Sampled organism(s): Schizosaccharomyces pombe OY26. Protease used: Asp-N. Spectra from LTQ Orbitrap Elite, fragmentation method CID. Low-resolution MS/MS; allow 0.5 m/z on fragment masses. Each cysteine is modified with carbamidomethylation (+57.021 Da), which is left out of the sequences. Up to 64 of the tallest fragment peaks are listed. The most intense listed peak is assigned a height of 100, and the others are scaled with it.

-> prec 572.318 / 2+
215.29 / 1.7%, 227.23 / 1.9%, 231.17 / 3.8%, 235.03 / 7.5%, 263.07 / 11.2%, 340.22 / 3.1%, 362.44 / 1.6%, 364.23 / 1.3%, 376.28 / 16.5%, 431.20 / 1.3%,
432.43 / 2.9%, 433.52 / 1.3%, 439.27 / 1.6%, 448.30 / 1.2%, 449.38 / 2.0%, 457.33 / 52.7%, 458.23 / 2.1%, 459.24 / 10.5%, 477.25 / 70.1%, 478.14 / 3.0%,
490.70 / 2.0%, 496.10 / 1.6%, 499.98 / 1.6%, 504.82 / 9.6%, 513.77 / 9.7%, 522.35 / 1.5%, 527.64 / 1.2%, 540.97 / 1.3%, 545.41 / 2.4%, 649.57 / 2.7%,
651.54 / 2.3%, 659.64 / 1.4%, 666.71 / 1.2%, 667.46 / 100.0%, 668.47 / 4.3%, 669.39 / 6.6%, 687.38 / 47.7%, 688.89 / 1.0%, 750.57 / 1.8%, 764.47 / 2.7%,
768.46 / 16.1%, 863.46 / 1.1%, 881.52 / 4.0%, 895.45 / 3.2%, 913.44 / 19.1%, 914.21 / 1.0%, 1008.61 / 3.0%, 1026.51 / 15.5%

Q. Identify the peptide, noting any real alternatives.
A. DFLTPLPELV (near certain)

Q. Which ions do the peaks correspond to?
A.
667.46,y6
477.25,b4
457.33,y4
687.38,b6
913.44,b8
376.28,b3
768.46,y7
1026.51,b9
263.07,b2
459.24,b4-H2O
235.03,a2
669.39,b6-H2O
668.47,y6 13C
881.52,y8
231.17,y2
895.45,b8-H2O
1008.61,b9-H2O
478.14,b4 13C
458.23,y4 13C
449.38,a4

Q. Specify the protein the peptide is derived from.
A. Actin-related protein 3 (act2, P32390), residues 302 to 311.